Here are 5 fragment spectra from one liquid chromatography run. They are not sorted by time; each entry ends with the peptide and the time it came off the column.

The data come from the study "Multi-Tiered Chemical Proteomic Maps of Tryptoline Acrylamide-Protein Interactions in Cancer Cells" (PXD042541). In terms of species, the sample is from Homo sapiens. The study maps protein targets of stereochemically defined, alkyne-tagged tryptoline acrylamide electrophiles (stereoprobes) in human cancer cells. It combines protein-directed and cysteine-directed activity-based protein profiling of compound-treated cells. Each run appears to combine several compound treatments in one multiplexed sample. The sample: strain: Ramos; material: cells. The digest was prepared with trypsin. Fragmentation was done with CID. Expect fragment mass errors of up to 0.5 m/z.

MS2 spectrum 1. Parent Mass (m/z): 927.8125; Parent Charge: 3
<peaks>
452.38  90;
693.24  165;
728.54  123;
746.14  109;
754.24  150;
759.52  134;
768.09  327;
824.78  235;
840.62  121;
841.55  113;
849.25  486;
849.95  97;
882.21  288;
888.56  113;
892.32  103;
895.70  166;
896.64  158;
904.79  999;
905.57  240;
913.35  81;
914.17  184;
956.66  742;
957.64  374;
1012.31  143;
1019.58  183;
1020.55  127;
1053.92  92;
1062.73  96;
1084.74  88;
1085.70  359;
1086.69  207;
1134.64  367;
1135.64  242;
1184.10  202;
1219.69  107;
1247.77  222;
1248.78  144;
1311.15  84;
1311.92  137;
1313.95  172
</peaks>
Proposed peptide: (tmtpro)-FYILDEPTNHLDMETIEALGR [99%]
Ions assigned:
| m/z | ion |
|---|---|
| 452.38 | b1 |
| 693.24 | y12^2 |
| 728.54 | b3 |
| 759.52 | y7 |
| 768.09 | b10^2 |
| 824.78 | b11^2 |
| 849.25 | y15^2 |
| 882.21 | b12^2 |
| 888.56 | y8 |
| 956.66 | b5 |
| 957.64 | b5 M+1 |
| 1012.31 | b14^2 |
| 1019.58 | y9 |
| 1020.55 | y9 M+1 |
| 1062.73 | b15^2 |
| 1085.70 | b6 |
| 1086.69 | b6 M+1 |
| 1134.64 | y10 |
| 1135.64 | y10 M+1 |
| 1247.77 | y11 |
| 1248.78 | y11 M+1 |
tR = 141.8 min

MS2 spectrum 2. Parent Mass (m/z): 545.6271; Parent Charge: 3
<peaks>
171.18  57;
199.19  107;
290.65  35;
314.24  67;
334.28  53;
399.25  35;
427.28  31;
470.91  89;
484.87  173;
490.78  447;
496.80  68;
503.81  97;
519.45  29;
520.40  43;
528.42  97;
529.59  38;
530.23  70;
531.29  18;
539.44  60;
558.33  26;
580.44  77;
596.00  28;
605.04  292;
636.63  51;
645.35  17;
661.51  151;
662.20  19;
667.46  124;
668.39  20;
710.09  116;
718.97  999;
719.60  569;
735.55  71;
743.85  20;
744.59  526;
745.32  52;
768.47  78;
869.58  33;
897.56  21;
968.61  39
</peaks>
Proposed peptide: VVDLMAHMASK(tmtpro)E [99%]
Ions assigned:
| m/z | ion |
|---|---|
| 171.18 | a2 |
| 199.19 | b2 |
| 290.65 | y2^2 |
| 314.24 | b3 |
| 334.28 | y3^2 |
| 427.28 | b4 |
| 484.87 | b9^2 |
| 503.81 | y6^2 |
| 519.45 | b10-H2O^2 |
| 528.42 | b10^2 |
| 539.44 | y7^2 |
| 558.33 | b5 |
| 580.44 | y2 |
| 596.00 | y8-H2O^2 |
| 605.04 | y8^2 |
| 661.51 | y9^2 |
| 667.46 | y3 |
| 668.39 | y3 M+1 |
| 710.09 | y10-H2O^2 |
| 718.97 | y10^2 |
| 735.55 | b11-H2O^2 |
| 744.59 | b11^2 |
| 768.47 | y11^2 |
| 869.58 | y5 |
| 897.56 | b8 |
| 968.61 | b9 |
tR = 44.2 min

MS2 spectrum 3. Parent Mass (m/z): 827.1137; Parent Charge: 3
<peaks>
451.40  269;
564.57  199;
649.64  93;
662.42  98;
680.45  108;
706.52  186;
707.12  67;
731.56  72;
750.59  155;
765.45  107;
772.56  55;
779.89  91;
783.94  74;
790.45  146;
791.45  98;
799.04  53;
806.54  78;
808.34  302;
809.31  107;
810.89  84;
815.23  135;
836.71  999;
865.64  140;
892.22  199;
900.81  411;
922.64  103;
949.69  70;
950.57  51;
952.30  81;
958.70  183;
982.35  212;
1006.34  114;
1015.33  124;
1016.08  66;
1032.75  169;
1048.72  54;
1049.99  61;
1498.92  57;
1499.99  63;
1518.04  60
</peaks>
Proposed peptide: ADTQTYQPYNK(tmtpro)DWIK(tmtpro) [99%]
Ions assigned:
| m/z | ion |
|---|---|
| 451.40 | y1 |
| 564.57 | y2 |
| 649.64 | y5^2 |
| 662.42 | b6-H2O |
| 680.45 | b6 |
| 706.52 | y6^2 |
| 731.56 | y12^3 |
| 750.59 | y3 |
| 765.45 | y13^3 |
| 790.45 | b7-H2O |
| 799.04 | b11-H2O^2 |
| 808.34 | b11^2 or b7 |
| 836.71 | y8^2 |
| 865.64 | y4 |
| 900.81 | y9^2 |
| 949.69 | b13-H2O^2 |
| 958.70 | b13^2 |
| 982.35 | y10^2 |
| 1006.34 | b14-H2O^2 |
| 1015.33 | b14^2 |
| 1032.75 | y11^2 |
tR = 58.2 min

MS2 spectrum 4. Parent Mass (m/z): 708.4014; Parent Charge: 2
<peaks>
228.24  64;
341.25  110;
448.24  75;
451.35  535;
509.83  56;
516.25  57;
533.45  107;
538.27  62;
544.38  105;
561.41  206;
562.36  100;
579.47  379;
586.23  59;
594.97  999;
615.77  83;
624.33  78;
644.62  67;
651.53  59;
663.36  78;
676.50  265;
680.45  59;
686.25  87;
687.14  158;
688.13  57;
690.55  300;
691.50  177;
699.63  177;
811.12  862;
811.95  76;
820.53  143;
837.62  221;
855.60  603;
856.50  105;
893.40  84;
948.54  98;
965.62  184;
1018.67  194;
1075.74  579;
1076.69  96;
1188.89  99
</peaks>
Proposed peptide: NIIGYFEQK(tmtpro) [99%]
Ions assigned:
| m/z | ion |
|---|---|
| 228.24 | b2 |
| 341.25 | b3 |
| 451.35 | y1 |
| 509.83 | y5^2 |
| 533.45 | a5 |
| 538.27 | y6^2 |
| 544.38 | b5-NH3 |
| 561.41 | b5 |
| 562.36 | b5 M+1 |
| 579.47 | y2 |
| 594.97 | y7^2 |
| 651.53 | y8^2 |
| 680.45 | a6 |
| 690.55 | b6-H2O or y3-H2O |
| 699.63 | precursor-H2O^2 |
| 820.53 | b7-NH3 |
| 837.62 | b7 or y4-H2O |
| 855.60 | y4 |
| 856.50 | y4 M+1 |
| 948.54 | b8-NH3 |
| 965.62 | b8 |
| 1018.67 | y5 |
| 1075.74 | y6 |
| 1076.69 | y6 M+1 |
| 1188.89 | y7 |
tR = 75.1 min

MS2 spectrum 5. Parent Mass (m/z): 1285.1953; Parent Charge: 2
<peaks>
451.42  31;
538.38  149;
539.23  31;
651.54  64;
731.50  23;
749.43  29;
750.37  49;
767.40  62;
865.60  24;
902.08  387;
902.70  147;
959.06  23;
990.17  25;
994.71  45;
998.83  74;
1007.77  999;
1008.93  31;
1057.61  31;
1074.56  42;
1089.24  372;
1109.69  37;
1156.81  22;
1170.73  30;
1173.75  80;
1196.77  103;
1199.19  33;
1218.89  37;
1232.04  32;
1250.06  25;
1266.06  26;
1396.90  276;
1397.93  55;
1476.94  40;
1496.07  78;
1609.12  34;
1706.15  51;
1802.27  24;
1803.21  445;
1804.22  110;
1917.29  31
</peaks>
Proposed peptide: TAGYYPNPPLVLSSDETLISK(tmtpro) [99%]
Ions assigned:
| m/z | ion |
|---|---|
| 451.42 | y1 |
| 538.38 | y2 or b5-H2O |
| 651.54 | y3 |
| 749.43 | b7-H2O |
| 750.37 | b7-NH3 |
| 767.40 | b7 |
| 865.60 | y5 |
| 902.08 | y14^2 |
| 959.06 | y15^2 |
| 994.71 | y6 |
| 998.83 | y16-H2O^2 |
| 1007.77 | y16^2 |
| 1057.61 | b10-NH3 |
| 1074.56 | b10 |
| 1089.24 | y17^2 |
| 1109.69 | y7 |
| 1156.81 | b11-NH3 |
| 1170.73 | y18^2 |
| 1173.75 | b11 |
| 1196.77 | y8 |
| 1199.19 | y19^2 |
| 1396.90 | y10 |
| 1397.93 | y10 M+1 |
| 1496.07 | y11 |
| 1609.12 | y12 |
| 1706.15 | y13 |
| 1803.21 | y14 |
| 1804.22 | y14 M+1 |
| 1917.29 | y15 |
tR = 123.7 min